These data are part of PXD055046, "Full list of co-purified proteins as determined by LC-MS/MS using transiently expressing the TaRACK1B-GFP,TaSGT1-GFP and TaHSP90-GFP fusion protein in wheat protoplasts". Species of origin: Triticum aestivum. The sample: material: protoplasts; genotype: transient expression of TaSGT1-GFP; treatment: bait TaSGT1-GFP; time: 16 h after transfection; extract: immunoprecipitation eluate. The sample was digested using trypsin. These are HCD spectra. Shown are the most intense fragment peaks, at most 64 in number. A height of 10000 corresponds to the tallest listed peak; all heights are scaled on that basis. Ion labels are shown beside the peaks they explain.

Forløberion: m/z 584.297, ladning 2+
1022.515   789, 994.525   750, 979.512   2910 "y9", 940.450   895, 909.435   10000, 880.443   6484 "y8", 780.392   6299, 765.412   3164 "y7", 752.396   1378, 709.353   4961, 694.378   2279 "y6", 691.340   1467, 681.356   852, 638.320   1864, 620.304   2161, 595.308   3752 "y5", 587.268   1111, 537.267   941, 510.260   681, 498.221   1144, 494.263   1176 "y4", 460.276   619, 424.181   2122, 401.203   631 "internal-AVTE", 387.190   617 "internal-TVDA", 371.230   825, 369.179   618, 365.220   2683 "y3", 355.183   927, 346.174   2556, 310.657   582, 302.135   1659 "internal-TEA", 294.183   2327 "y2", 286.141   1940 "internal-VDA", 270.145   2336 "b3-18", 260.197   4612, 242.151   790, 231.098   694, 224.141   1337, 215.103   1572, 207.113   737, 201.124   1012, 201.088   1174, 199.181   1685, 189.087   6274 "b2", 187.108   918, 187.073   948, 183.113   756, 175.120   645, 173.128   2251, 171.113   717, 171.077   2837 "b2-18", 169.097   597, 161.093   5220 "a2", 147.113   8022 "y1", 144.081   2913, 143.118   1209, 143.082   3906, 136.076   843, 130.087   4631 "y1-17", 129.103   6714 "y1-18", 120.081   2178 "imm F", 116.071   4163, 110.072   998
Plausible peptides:
- STVDAVTEAFK [99%]
Mods: none; Chemical formula: C51H82N12O19; Calculated monoisotopic mass: 1166.5819 Da; Bond coverage: 9 of 10; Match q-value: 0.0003; Neutral mass: 1166.579 Da; Residues the ladder does not order: S1-T2